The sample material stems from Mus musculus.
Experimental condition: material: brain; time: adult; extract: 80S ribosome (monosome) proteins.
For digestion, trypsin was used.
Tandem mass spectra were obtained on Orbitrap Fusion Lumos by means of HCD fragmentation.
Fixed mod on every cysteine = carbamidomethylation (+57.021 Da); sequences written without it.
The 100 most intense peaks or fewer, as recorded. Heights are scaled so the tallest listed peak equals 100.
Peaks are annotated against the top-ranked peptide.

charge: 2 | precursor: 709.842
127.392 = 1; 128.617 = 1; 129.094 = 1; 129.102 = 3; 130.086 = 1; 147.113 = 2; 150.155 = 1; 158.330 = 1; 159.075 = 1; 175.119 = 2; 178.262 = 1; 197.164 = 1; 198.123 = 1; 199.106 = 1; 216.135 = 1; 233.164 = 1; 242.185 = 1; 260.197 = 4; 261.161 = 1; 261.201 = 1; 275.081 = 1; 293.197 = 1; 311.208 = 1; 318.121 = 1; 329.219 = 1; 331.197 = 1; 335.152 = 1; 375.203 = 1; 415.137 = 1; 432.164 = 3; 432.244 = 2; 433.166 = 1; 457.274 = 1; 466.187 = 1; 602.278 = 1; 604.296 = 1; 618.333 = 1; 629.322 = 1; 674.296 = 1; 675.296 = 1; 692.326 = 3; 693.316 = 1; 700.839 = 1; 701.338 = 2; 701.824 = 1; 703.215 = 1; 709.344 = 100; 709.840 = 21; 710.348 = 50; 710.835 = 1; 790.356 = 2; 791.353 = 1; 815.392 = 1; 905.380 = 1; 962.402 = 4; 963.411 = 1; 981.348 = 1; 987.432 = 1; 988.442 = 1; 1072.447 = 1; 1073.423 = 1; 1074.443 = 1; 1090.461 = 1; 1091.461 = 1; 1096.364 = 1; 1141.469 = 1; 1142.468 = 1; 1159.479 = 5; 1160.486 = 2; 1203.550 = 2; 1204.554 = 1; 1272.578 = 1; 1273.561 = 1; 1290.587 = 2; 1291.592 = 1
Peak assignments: y1 147.113; y2 260.197; y4 432.244; y6 604.296; y8 790.356; y9 905.380; y10 962.402; y11 1090.461; y12 1203.550; y12^2 602.278; y13 1290.587; b2 216.135; b3 329.219; b4 457.274; b6 629.322; b8 815.392; b10 987.432; b12 1159.479; b13 1272.578; y1-H2O 129.102; y1-NH3 130.086; y2-H2O 242.185; y11-H2O 1072.447; y11-NH3 1073.423; y13-NH3 1273.561; b2-H2O 198.123; b2-NH3 199.106; b3-H2O 311.208; b12-H2O 1141.469; precursor-H2O^2 700.839; precursor-NH3^2 701.338; precursor^2 709.840; y2 13C 261.201; y8 13C 791.353; y10 13C 963.411; b10 13C 988.442; y11 13C 1091.461; b12-H2O 13C 1142.468; b12 13C 1160.486; y12 13C 1204.554; y13 13C 1291.592
Possible sequences:
* KSIQGDGEGDGDLK [high]
Elemental formula: C57H95N17O25
Calculated monoisotopic mass: 1417.6685 Da
Backbone bonds with an ion: 10 of 13
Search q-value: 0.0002
Species: Mus musculus
Stretches of unproven order: G7-E8, G9-D10, G11-D12